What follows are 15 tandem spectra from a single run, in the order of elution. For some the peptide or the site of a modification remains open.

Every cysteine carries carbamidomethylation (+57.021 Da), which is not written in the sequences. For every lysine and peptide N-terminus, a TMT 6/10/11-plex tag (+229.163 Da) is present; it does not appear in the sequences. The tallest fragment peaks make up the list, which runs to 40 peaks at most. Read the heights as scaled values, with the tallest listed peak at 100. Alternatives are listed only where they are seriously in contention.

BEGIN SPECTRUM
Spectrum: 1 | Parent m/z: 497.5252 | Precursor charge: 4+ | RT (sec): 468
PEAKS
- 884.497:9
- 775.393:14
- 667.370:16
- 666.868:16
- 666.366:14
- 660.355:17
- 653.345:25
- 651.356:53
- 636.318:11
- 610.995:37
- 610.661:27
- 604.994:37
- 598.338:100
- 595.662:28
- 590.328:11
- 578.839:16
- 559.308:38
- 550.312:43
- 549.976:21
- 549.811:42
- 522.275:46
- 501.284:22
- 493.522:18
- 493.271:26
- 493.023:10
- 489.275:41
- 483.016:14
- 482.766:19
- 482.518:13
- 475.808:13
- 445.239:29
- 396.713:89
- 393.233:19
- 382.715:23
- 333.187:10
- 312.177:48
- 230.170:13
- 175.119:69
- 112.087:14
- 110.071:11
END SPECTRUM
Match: YENRPPPPRPLEHR
Reliability: very high
Calculated mass: 1986.0751 Da; Source protein: Putative calcium ion binding protein (CTHT_0009800, G0S0F1); Organism: Chaetomium thermophilum
Assigned peaks:
175.119 → y1
312.177 → y2
651.356 → y5
501.284 → y8²⁺
549.811 → y9²⁺
598.338 → y10²⁺
489.275 → y12³⁺
393.233 → b1
522.275 → b2
636.318 → b3
396.713 → b4²⁺
445.239 → b5²⁺
559.308 → b12³⁺
604.994 → b13³⁺
775.393 → b4-NH3
660.355 → b9-NH3²⁺
493.023 → precursor-H2O⁴⁺
493.271 → precursor-NH3⁴⁺
110.071 → Imm-H
112.087 → Imm-R-NH3
230.170 → tag ion
493.522 → precursor-NH3⁴⁺ isotope
550.312 → y9²⁺ isotope

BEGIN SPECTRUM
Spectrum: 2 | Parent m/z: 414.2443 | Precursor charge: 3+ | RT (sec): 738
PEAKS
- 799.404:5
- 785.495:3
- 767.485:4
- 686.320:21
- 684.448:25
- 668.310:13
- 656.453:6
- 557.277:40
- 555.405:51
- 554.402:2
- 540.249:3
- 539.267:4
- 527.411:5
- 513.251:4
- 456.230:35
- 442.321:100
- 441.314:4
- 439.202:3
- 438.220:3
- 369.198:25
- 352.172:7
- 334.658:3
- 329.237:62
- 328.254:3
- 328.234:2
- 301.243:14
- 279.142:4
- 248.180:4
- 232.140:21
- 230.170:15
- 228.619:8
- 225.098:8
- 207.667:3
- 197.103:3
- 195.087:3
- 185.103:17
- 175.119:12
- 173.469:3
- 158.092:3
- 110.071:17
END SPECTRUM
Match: VILETSHGR
Reliability: very high
Calculated mass: 1239.7138 Da; Source protein: Dl-glycerol-3-phosphatase-like protein (CTHT_0059930, G0SEW4); Organism: Chaetomium thermophilum
Assigned peaks:
175.119 → y1
232.140 → y2
369.198 → y3
185.103 → y3²⁺
456.230 → y4
228.619 → y4²⁺
557.277 → y5
279.142 → y5²⁺
686.320 → y6
799.404 → y7
329.237 → b1
442.321 → b2
555.405 → b3
684.448 → b4
785.495 → b5
158.092 → y1-NH3
352.172 → y3-NH3
438.220 → y4-H2O
439.202 → y4-NH3
539.267 → y5-H2O
540.249 → y5-NH3
668.310 → y6-H2O
334.658 → y6-H2O²⁺
767.485 → b5-H2O
301.243 → a1
527.411 → a3
656.453 → a4
195.087 → internal-HG
197.103 → internal-SH-CO
225.098 → internal-SH
110.071 → Imm-H
230.170 → tag ion

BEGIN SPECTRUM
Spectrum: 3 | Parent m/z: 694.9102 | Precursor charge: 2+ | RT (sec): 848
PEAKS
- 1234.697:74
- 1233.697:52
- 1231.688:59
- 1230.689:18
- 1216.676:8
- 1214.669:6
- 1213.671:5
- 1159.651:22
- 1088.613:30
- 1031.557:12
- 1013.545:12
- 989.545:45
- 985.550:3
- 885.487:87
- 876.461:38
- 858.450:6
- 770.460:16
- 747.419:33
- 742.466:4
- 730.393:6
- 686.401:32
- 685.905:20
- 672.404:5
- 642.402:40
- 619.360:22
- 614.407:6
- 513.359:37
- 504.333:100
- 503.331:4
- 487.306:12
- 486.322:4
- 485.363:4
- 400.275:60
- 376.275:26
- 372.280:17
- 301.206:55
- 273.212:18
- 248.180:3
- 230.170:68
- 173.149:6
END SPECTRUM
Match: AVLEQDQK
Reliability: very high
Calculated mass: 1387.8077 Da; Source protein: glutamine--fructose-6-phosphate transaminase (isomerizing) (CTHT_0003740, G0RZP9); Organism: Chaetomium thermophilum
Assigned peaks:
376.275 → y1
504.333 → y2
619.360 → y3
747.419 → y4
876.461 → y5
989.545 → y6
1088.613 → y7
301.206 → b1
400.275 → b2
513.359 → b3
642.402 → b4
770.460 → b5
885.487 → b6
1013.545 → b7
486.322 → y2-H2O
487.306 → y2-NH3
730.393 → y4-NH3
858.450 → y5-H2O
273.212 → a1
372.280 → a2
485.363 → a3
614.407 → a4
742.466 → a5
985.550 → a7
685.905 → precursor-H2O²⁺
686.401 → precursor-NH3²⁺
230.170 → tag ion

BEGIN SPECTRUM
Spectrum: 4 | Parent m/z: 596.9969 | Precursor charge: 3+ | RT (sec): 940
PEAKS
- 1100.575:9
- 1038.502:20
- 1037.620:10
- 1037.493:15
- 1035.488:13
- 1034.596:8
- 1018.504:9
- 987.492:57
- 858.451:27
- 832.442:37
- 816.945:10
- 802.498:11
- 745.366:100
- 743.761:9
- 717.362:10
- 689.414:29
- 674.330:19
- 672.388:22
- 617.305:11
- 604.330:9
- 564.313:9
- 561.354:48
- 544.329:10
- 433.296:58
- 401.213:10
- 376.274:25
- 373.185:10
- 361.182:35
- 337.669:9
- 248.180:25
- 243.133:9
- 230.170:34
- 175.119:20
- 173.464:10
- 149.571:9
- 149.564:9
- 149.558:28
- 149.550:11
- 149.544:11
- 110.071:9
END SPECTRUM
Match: SGQDGAIELQQGK
Reliability: very high
Calculated mass: 1787.9783 Da; Source protein: DUF803 domain membrane protein (CTHT_0026350, G0S6I6); Organism: Chaetomium thermophilum
Assigned peaks:
376.274 → y1
433.296 → y2
561.354 → y3
689.414 → y4
802.498 → y5
617.305 → b4
674.330 → b5
745.366 → b6
858.451 → b7
987.492 → b8
1100.575 → b9
544.329 → y3-NH3
672.388 → y4-NH3
243.133 → internal-IE
230.170 → tag ion

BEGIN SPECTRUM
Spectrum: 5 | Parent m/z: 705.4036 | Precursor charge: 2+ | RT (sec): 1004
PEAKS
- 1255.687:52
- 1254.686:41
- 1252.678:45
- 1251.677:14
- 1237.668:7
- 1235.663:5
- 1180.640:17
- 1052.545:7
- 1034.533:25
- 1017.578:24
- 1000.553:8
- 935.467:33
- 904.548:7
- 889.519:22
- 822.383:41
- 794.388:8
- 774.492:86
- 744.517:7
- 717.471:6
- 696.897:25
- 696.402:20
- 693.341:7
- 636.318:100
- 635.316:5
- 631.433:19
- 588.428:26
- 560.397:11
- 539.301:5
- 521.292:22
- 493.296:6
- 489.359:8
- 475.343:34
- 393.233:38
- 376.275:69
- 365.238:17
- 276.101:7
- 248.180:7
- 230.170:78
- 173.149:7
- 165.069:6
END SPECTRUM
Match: YQDGEIVK
Reliability: very high
Calculated mass: 1408.7968 Da; Source protein: Mitochondrial import inner membrane translocase subunit TIM50 (CTHT_0074700, G0SI68); Organism: Chaetomium thermophilum
Assigned peaks:
376.275 → y1
475.343 → y2
588.428 → y3
717.471 → y4
774.492 → y5
889.519 → y6
1017.578 → y7
393.233 → b1
521.292 → b2
636.318 → b3
693.341 → b4
822.383 → b5
935.467 → b6
1034.533 → b7
1000.553 → y7-NH3
365.238 → a1
493.296 → a2
794.388 → a5
696.402 → precursor-H2O²⁺
696.897 → precursor-NH3²⁺
230.170 → tag ion

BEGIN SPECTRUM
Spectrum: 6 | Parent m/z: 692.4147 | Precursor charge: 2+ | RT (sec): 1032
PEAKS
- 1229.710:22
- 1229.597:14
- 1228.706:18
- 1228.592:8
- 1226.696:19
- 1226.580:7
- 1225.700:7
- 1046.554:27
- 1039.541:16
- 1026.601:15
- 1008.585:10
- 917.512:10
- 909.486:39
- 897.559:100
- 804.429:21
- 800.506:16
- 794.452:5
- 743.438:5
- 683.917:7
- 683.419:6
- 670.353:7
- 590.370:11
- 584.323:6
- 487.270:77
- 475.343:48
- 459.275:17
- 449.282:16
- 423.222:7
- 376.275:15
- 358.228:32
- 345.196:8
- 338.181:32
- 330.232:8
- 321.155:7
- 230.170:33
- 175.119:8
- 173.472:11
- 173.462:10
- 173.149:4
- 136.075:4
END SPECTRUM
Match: QEPPLDVK
Reliability: very high
Calculated mass: 1382.8175 Da; Source protein: Putative VAMP-associated protein (CTHT_0063680, G0SEG6); Organism: Chaetomium thermophilum
Assigned peaks:
376.275 → y1
475.343 → y2
590.370 → y3
800.506 → y5
897.559 → y6
449.282 → y6²⁺
1026.601 → y7
358.228 → b1
487.270 → b2
584.323 → b3
794.452 → b5
909.486 → b6
1008.585 → y7-H2O
330.232 → a1
459.275 → a2
423.222 → internal-PPLD
230.170 → tag ion
Probable co-eluting peptide: DGSTTIIEYR [z=2] - y1 175.119, y2 338.181, b6 804.429, b7 917.512, y9 1039.541, b8 1046.554

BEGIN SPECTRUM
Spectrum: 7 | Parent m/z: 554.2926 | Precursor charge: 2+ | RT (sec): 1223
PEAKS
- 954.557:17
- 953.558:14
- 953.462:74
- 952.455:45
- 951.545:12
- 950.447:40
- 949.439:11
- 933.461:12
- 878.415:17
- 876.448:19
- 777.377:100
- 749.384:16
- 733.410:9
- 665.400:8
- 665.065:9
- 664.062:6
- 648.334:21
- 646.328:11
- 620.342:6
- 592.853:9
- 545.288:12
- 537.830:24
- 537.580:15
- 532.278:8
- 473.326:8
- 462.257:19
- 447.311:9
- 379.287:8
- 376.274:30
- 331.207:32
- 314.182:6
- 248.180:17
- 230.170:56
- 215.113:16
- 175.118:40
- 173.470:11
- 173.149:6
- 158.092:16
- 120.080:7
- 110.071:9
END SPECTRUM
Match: TMWEVGR
Reliability: very high
Calculated mass: 1106.5746 Da; Source protein: PhoD-like phosphatase metallophosphatase domain-containing protein (CTHT_0061160, G0SF85); Organism: Chaetomium thermophilum
Assigned peaks:
175.118 → y1
331.207 → y3
646.328 → y5
462.257 → b2
648.334 → b3
777.377 → b4
876.448 → b5
933.461 → b6
158.092 → y1-NH3
215.113 → y2-NH3
314.182 → y3-NH3
620.342 → a3
749.384 → a4
545.288 → precursor-H2O²⁺
230.170 → tag ion

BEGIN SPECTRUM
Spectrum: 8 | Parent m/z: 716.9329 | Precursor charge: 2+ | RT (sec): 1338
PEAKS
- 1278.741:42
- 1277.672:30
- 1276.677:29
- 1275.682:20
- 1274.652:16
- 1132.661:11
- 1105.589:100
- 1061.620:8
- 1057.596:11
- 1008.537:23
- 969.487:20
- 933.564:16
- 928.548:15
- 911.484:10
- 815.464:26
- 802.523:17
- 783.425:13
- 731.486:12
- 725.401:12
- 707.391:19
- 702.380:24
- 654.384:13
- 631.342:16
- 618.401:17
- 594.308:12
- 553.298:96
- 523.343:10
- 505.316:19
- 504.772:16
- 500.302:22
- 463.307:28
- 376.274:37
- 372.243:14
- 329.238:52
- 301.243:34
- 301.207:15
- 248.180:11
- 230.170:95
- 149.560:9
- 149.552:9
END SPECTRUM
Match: AAQMALIEK
Reliability: very high
Calculated mass: 1431.8525 Da; Source protein: Calcineurin-like phosphoesterase domain-containing protein (CTHT_0068210, G0SH04); Organism: Chaetomium thermophilum
Assigned peaks:
376.274 → y1
505.316 → y2
618.401 → y3
731.486 → y4
802.523 → y5
933.564 → y6
1061.620 → y7
1132.661 → y8
301.207 → b1
372.243 → b2
500.302 → b3
631.342 → b4
702.380 → b5
815.464 → b6
928.548 → b7
1057.596 → b8
230.170 → tag ion

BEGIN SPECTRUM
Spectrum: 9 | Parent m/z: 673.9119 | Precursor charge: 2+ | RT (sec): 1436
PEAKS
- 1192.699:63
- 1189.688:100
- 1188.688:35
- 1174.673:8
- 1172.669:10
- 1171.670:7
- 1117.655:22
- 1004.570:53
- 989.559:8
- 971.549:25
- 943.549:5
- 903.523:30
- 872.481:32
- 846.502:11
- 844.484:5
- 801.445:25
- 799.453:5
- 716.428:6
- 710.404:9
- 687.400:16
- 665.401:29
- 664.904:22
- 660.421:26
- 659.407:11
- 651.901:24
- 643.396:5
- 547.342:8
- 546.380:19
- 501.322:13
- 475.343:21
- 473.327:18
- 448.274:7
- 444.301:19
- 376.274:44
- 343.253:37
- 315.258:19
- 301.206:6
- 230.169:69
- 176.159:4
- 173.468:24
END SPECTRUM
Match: LTGWNAVK
Reliability: very high
Calculated mass: 1345.8124 Da; Source protein: homocitrate synthase (CTHT_0044760, G0S969); Organism: Chaetomium thermophilum
Assigned peaks:
376.274 → y1
475.343 → y2
546.380 → y3
660.421 → y4
846.502 → y5
903.523 → y6
1004.570 → y7
343.253 → b1
444.301 → b2
501.322 → b3
687.400 → b4
801.445 → b5
872.481 → b6
971.549 → b7
643.396 → y4-NH3
315.258 → a1
473.327 → a3
659.407 → a4
844.484 → a6
943.549 → a7
664.904 → precursor-H2O²⁺
665.401 → precursor-NH3²⁺
230.169 → tag ion

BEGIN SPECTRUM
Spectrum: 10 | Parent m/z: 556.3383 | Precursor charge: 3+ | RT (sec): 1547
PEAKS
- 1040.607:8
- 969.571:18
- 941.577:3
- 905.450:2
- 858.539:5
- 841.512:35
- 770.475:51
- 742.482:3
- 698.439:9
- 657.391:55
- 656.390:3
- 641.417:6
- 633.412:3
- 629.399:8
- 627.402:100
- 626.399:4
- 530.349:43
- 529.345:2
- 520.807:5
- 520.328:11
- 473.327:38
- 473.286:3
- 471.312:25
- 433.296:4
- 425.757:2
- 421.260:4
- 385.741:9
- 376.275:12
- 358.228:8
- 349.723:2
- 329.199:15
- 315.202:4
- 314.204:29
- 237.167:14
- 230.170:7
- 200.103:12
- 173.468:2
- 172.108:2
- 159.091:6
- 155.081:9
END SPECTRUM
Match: QLWLAQAPGPK
Reliability: very high
Calculated mass: 1665.9972 Da; Source protein: Peptidase A1 domain-containing protein (CTHT_0021410, G0S3I8); Organism: Chaetomium thermophilum
Assigned peaks:
376.275 → y1
473.327 → y2
237.167 → y2²⁺
530.349 → y3
627.402 → y4
314.204 → y4²⁺
698.439 → y5
349.723 → y5²⁺
358.228 → b1
471.312 → b2
657.391 → b3
770.475 → b4
841.512 → b5
969.571 → b6
1040.607 → b7
629.399 → a3
742.482 → a4
941.577 → a6
155.081 → internal-PG
172.108 → internal-AQ-CO
200.103 → internal-AQ
159.091 → Imm-W
230.170 → tag ion

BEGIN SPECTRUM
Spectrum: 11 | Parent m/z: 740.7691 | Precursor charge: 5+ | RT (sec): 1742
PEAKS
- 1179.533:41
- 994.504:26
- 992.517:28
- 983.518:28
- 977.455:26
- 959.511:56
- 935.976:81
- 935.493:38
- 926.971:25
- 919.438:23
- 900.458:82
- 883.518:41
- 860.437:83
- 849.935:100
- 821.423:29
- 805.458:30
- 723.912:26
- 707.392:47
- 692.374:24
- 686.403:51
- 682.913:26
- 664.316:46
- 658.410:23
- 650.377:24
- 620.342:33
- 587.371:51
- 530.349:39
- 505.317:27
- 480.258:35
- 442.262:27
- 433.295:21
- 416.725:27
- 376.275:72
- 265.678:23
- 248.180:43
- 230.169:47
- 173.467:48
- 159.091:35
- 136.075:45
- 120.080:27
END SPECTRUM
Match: GLATNVANYNAWSIASPPSYTSPNPNYDEK
Reliability: low
Assigned peaks:
376.275 → y1
505.317 → y2
620.342 → y3
994.504 → y6
919.438 → y14²⁺
686.403 → b5
658.410 → a5
136.075 → Imm-Y
159.091 → Imm-W
230.169 → tag ion

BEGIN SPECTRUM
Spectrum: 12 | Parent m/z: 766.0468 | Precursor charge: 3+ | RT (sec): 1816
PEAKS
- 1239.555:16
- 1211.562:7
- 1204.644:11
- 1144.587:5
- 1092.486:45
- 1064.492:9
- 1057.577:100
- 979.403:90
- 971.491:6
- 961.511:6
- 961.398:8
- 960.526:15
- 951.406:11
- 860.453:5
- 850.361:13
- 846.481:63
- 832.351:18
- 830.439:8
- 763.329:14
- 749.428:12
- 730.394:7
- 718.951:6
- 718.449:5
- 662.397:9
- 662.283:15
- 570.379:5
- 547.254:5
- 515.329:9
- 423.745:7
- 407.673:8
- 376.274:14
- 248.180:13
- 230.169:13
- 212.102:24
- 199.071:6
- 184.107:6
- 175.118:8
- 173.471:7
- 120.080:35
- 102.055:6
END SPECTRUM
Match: SDDDTSELFPNPSFGVAIR
Reliability: very high
Calculated mass: 2295.1222 Da; Source protein: MYND-type domain-containing protein (CTHT_0018760, G0S2W8); Organism: Chaetomium thermophilum
Assigned peaks:
175.118 → y1
515.329 → y5
662.397 → y6
749.428 → y7
846.481 → y8
423.745 → y8²⁺
960.526 → y9
1057.577 → y10
1204.644 → y11
547.254 → b3
662.283 → b4
763.329 → b5
850.361 → b6
979.403 → b7
1092.486 → b8
1239.555 → b9
832.351 → b6-H2O
961.398 → b7-H2O
951.406 → a7
1064.492 → a8
1211.562 → a9
184.107 → internal-PN-CO
212.102 → internal-PN
102.055 → Imm-E
120.080 → Imm-F
230.169 → tag ion

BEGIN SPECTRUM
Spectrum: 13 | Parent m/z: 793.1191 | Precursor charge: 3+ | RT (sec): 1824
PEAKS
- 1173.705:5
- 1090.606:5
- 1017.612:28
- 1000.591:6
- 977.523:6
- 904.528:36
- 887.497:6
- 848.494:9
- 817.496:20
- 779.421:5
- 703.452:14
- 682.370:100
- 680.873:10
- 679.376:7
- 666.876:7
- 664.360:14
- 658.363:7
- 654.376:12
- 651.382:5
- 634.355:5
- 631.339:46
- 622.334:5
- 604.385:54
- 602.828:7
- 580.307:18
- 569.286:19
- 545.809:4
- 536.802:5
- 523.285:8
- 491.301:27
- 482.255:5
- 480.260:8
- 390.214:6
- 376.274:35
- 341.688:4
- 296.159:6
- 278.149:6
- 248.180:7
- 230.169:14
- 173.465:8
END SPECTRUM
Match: DHSLPPTLNGVLSNVIDK
Reliability: very high
Calculated mass: 2376.3419 Da; Source protein: Carboxypeptidase (CTHT_0061740, G0SFE3); Organism: Chaetomium thermophilum
Assigned peaks:
376.274 → y1
491.301 → y2
604.385 → y3
703.452 → y4
817.496 → y5
904.528 → y6
1017.612 → y7
1173.705 → y9
848.494 → y14²⁺
482.255 → b2
569.286 → b3
682.370 → b4
341.688 → b4²⁺
779.421 → b5
390.214 → b5²⁺
977.523 → b7
1090.606 → b8
545.809 → b8²⁺
602.828 → b9²⁺
631.339 → b10²⁺
680.873 → b11²⁺
1000.591 → y7-NH3
664.360 → b4-H2O
480.260 → b7-H2O²⁺
536.802 → b8-H2O²⁺
622.334 → b10-H2O²⁺
654.376 → a4
278.149 → internal-PPT-H2O
296.159 → internal-PPT
523.285 → internal-PPTLN
580.307 → internal-PPTLNG
230.169 → tag ion

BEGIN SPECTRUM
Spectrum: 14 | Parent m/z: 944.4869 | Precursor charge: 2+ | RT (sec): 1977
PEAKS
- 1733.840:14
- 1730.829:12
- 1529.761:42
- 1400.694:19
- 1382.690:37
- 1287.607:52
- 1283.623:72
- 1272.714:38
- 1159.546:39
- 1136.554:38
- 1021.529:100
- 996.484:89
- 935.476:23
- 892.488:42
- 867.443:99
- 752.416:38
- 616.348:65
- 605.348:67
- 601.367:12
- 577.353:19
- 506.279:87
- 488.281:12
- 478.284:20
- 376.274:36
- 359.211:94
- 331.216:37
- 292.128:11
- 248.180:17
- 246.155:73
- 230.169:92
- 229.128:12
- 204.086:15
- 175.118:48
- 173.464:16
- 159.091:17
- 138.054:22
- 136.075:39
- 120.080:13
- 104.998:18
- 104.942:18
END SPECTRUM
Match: EFVFDEYQILEAR
Reliability: very high
Calculated mass: 1886.9617 Da; Source protein: Multifunctional tryptophan biosynthesis protein (CTHT_0070860, G0SFH6); Organism: Chaetomium thermophilum
Assigned peaks:
175.118 → y1
246.155 → y2
488.281 → y4
601.367 → y5
892.488 → y7
1021.529 → y8
1136.554 → y9
1283.623 → y10
1382.690 → y11
1529.761 → y12
359.211 → b1
506.279 → b2
605.348 → b3
752.416 → b4
867.443 → b5
996.484 → b6
1159.546 → b7
1287.607 → b8
1400.694 → b9
229.128 → y2-NH3
331.216 → a1
478.284 → a2
577.353 → a3
935.476 → precursor-H2O²⁺
292.128 → internal-YQ
120.080 → Imm-F
136.075 → Imm-Y
230.169 → tag ion

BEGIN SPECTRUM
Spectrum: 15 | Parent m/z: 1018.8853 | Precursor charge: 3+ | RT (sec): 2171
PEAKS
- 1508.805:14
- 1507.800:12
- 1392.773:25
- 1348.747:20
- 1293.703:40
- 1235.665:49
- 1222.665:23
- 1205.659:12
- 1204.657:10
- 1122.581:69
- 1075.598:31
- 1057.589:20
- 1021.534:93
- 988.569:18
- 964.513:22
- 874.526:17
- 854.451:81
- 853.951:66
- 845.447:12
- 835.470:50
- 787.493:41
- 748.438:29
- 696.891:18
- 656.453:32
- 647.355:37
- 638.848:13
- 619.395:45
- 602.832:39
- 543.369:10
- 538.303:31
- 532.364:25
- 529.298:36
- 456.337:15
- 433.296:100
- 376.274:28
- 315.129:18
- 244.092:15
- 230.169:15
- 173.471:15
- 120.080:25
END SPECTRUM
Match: LISIMSNSFAVDQAILTGESESVGK
Reliability: very high
Calculated mass: 3053.6360 Da; Source protein: Calcium-transporting ATPase (CTHT_0054200, G0SBN4); Organism: Chaetomium thermophilum
Assigned peaks:
376.274 → y1
433.296 → y2
532.364 → y3
619.395 → y4
748.438 → y5
835.470 → y6
964.513 → y7
1021.534 → y8
1122.581 → y9
1235.665 → y10
1348.747 → y11
456.337 → b2
543.369 → b3
656.453 → b4
787.493 → b5
874.526 → b6
988.569 → b7
1075.598 → b8
1222.665 → b9
1293.703 → b10
1392.773 → b11
1507.800 → b12
1057.589 → b8-H2O
1204.657 → b9-H2O
244.092 → internal-DQ
315.129 → internal-DQA
120.080 → Imm-F
230.169 → tag ion
1205.659 → b9-H2O isotope
1508.805 → b12 isotope

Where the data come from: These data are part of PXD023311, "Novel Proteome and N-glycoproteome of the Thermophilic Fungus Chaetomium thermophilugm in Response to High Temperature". Derived from Thermochaetoides thermophila. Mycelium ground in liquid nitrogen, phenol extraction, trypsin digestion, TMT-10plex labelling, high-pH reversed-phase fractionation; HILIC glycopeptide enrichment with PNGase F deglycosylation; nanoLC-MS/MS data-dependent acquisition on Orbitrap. Conditions of this sample: strain: CGMCC 3.17990; material: mycelium; medium: CCM medium; time: 3 days growth; temperature: 30, 50 and 55 °C mixed in one TMT set; fraction: 10. The enzyme used for digestion was trypsin. Instrument = Q Exactive Plus; fragmentation = HCD.